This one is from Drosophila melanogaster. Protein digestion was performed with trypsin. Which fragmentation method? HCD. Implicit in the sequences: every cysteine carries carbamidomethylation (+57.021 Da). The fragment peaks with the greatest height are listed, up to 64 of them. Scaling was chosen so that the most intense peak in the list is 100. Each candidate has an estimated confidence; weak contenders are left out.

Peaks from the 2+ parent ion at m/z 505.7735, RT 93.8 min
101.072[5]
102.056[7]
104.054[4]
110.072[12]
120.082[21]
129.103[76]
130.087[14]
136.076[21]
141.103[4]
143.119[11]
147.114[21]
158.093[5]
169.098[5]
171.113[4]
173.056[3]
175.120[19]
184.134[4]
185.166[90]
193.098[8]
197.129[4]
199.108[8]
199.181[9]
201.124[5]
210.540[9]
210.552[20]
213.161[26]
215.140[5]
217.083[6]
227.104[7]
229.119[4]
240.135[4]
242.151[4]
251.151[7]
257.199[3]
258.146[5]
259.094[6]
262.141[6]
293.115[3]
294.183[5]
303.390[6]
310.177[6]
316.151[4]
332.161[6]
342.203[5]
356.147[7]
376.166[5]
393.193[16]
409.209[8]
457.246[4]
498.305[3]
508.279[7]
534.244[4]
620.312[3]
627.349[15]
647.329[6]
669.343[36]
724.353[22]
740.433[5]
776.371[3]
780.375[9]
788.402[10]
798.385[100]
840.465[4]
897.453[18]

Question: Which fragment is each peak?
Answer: y1 at 175.12, y3 at 393.19, y5 at 669.34, y6 at 798.39, y7 at 897.45, b2 at 213.16, b3 at 342.20, y1-17 at 158.09, y3-17 at 376.17, y6-18 at 780.38, a2 at 185.17, int. LS at 201.12, int. VE at 229.12, int. EY at 293.12, immonium E at 102.06, immonium M at 104.05, immonium Y at 136.08

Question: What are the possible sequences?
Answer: LVEYLSMR - almost certain

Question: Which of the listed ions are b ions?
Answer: b2 and b3.

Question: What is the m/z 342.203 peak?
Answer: That peak, m/z 342.203, is b3: the first 3 residues (LVE), charge 1+.